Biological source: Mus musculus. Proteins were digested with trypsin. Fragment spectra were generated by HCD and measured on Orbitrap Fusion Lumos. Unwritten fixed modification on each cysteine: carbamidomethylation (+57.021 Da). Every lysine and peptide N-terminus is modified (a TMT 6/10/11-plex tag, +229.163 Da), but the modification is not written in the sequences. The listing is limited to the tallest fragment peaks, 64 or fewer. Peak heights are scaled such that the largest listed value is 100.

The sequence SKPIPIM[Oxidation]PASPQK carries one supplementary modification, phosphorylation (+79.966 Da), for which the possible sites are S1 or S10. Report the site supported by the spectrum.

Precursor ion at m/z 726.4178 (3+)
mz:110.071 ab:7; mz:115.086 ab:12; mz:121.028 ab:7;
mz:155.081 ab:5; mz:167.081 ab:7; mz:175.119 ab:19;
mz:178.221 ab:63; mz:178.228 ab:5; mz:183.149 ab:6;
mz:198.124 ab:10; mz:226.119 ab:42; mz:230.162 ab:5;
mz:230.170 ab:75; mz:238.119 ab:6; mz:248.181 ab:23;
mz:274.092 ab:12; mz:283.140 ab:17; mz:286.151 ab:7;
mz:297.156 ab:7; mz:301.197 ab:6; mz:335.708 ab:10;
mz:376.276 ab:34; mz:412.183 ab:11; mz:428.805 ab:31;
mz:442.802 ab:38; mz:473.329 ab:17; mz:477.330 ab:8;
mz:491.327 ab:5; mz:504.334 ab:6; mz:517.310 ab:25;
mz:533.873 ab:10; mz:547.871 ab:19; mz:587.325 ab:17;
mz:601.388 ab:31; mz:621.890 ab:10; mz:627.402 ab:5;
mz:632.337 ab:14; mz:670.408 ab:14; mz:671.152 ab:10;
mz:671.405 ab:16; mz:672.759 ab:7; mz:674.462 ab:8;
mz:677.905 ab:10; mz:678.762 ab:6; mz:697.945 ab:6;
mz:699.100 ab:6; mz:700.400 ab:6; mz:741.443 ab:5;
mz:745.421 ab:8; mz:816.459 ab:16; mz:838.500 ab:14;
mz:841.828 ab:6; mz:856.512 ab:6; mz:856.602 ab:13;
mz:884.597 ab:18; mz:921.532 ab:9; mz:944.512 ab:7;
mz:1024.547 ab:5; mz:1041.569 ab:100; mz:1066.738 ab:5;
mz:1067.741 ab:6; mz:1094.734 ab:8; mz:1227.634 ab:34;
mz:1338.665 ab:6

Answer: S10 (SKPIPIM[Oxidation]PAS[Phospho]PQK). The observation of b4++ at 442.802, b6++ at 547.871 and b4 at 884.597 is consistent with S10 and inconsistent with S1.

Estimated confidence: near certain
Peaks accounted for: intact tag = 230.170 | y3++ = 301.197 | y4-H3PO4++ = 335.708 | y1 = 376.276 | b4++ = 442.802 | b5++ = 491.327 | y2 = 504.334 | b6++ = 547.871 | y3 = 601.388 | y4-H3PO4 = 670.408 | b2 = 674.462 | y5-H3PO4 = 741.443 | y6-H3PO4 = 838.500 | a4 = 856.602 | b4 = 884.597 | a6 = 1066.738 | a6 isotope = 1067.741 | b6 = 1094.734